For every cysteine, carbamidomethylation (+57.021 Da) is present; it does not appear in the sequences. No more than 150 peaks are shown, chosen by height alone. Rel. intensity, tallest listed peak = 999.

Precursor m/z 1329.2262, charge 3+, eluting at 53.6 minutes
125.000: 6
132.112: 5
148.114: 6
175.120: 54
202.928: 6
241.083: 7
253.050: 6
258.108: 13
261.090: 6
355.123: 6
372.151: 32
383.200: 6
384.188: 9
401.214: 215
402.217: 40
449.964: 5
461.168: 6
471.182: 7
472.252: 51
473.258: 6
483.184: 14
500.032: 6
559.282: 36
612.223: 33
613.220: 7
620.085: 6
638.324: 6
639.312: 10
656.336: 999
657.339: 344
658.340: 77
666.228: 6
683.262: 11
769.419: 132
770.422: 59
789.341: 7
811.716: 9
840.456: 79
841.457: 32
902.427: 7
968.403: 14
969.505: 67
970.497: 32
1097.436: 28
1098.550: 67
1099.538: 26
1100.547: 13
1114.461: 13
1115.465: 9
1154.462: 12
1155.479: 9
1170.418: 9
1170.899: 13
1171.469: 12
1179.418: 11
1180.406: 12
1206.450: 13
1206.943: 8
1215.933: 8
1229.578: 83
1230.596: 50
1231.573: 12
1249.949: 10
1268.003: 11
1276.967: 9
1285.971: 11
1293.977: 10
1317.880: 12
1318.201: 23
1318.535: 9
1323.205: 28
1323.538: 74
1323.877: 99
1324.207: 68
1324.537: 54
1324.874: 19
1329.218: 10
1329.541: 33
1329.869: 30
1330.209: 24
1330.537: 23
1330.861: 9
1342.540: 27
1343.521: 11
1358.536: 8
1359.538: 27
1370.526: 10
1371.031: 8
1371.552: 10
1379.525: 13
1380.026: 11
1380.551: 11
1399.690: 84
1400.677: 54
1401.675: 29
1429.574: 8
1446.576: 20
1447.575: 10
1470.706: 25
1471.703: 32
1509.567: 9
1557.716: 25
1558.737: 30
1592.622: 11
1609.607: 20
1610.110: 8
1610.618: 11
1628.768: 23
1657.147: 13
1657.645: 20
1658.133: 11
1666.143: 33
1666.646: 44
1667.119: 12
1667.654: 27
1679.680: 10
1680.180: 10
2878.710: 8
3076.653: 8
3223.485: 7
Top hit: QENQEAEREGGMSCSCSSGSGEASAGLMEEALPSAPER
Assignment confidence: fairly high
Elemental formula: C154H249N49O67S4 | Calculated monoisotopic mass: 3984.6466 Da | Protein match: Prolyl hydroxylase EGLN2 (EGLN2, Q96KS0) | Position in protein: 139-176 | Neutral mass: 3984.657 Da
Explained peaks:
y1	175.120
b2-NH3	241.083
b2	258.108
internal-ME	261.090
b3-NH3	355.123
b3	372.151
y3-H2O	383.200
y3-NH3	384.188
y3	401.214
y3 isotope	402.217
internal-MEEA	461.168
y4	472.252
y4 isotope	473.258
b4-NH3	483.184
y5	559.282
b5-NH3	612.223
y6-H2O	638.324
y6-NH3	639.312
y6	656.336
y6 isotope	657.339
y6 2nd isotope	658.340
b6-NH3	683.262
y7	769.419
y7 isotope	770.422
y8	840.456
y8 isotope	841.457
b8-NH3	968.403
y9	969.505
b9-NH3	1097.436
y10	1098.550
b9	1114.461
b9 isotope	1115.465
b10-NH3	1154.462
b22-H2O^2	1170.418
b22^2	1179.418
b23-NH3^2	1206.450
b23-NH3^2 isotope	1206.943
y11	1229.578
b24-NH3^2	1249.949
b25^2	1293.977
precursor-H2O^3	1323.205
precursor-H2O^3 isotope	1323.538
precursor-H2O^3 2nd isotope	1323.877
precursor-H2O^3 3rd isotope	1324.207
precursor^3	1329.218
b12-NH3	1342.540
b12	1359.538
b27-NH3^2	1370.526
b27-NH3^2 isotope	1371.031
y13	1399.690
b13-NH3	1429.574
b13	1446.576
b13 isotope	1447.575
y14	1470.706
y14 isotope	1471.703
y16	1628.768
b32-NH3^2	1657.147
b32-NH3^2 isotope	1657.645

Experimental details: The material is from Homo sapiens. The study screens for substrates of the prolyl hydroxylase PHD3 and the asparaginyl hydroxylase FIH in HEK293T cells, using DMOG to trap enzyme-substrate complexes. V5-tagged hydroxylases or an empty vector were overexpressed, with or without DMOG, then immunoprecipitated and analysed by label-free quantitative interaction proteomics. Sample details: strain: HEK293T; medium: DMEM with 10% fetal calf serum and 2 mM glutamine; method: Q Exactive, HCD, label-free. The sample was digested using trypsin. Precursor fragmentation: HCD.